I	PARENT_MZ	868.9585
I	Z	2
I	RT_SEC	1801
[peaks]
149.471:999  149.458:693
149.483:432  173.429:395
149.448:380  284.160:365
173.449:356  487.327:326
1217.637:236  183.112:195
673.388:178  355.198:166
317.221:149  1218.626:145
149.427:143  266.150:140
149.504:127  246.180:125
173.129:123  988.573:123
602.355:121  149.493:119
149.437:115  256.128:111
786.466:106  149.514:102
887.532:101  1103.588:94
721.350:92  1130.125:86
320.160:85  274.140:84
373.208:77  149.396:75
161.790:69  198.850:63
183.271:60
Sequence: VTTAFNDTTIADGIAVK
Posterior probability: 0.99
Mass error: +1.9 ppm
Bond coverage: 11 of 16
Species: Clostridioides difficile
Assigned peaks:
| m/z | ion |
|---|---|
| 173.129 | a(2) |
| 183.112 | b(2)-H2O |
| 246.180 | y(2) |
| 256.128 | TTA-H2O internal |
| 274.140 | TTA internal |
| 284.160 | b(3)-H2O |
| 317.221 | y(3) |
| 320.160 | TAF internal |
| 355.198 | b(4)-H2O |
| 373.208 | b(4) |
| 487.327 | y(5) |
| 602.355 | y(6) |
| 673.388 | y(7) |
| 786.466 | y(8) |
| 887.532 | y(9) |
| 988.573 | y(10) |
| 1103.588 | y(11) |
| 1217.637 | y(12) |

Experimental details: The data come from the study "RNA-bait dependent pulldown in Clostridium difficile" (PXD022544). The sample was taken from Clostridioides difficile 630. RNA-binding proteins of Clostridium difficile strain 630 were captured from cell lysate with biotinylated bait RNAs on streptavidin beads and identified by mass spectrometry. Bait RNAs coupled to adaptor-biotin streptavidin Dynabeads M-270; lysate applied, washed, eluted with LDS sample buffer; LC-MS/MS on Orbitrap Fusion. Recorded for this sample: strain: 630; material: cell lysate; extract: RNA-bait pull-down eluate (streptavidin beads). Enzyme used for proteolysis: trypsin. Instrument: Orbitrap Fusion (fragmentation by HCD).